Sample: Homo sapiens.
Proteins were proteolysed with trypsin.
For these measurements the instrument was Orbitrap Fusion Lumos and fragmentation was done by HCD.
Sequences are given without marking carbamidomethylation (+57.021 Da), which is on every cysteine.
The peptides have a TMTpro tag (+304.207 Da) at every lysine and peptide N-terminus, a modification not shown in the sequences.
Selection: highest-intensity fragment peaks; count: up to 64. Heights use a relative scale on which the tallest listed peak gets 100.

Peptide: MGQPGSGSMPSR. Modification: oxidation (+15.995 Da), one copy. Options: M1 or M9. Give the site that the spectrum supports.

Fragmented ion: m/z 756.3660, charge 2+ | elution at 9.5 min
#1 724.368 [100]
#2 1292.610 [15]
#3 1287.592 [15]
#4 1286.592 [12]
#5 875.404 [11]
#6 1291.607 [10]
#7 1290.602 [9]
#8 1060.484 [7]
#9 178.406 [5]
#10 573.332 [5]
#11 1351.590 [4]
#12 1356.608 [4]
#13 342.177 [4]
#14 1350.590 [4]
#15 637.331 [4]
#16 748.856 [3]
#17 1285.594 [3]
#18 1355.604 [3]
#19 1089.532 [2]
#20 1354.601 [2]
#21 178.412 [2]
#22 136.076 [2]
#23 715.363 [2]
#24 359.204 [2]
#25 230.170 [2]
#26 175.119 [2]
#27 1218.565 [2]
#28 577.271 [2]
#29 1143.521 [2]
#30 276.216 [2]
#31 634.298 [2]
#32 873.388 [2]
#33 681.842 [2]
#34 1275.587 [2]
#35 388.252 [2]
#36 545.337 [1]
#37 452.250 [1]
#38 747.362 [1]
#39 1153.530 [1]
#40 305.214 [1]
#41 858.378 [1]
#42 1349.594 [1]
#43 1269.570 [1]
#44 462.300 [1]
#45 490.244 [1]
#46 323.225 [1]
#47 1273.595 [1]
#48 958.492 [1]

The modification lies on M1, hence M[+15.9949]GQPGSGSMPSR. The observation of b3 at 637.331, y9 at 875.404 and y11 at 1060.484 is consistent with M1 and inconsistent with M9.

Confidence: firm
Ion assignments:
ion	m/z
y1	175.119
y3	359.204
y4	490.244
y5	577.271
y6	634.298
y9	875.404
y11	1060.484
b1	452.250
b3	637.331
b9	1153.530
y3-NH3	342.177
y9-NH3	858.378
b3-CH4SO	573.332
b8-CH4SO	958.492
b9-CH4SO	1089.532
precursor-CH4SO++	724.368
precursor-H2O++	747.362
intact tag	305.214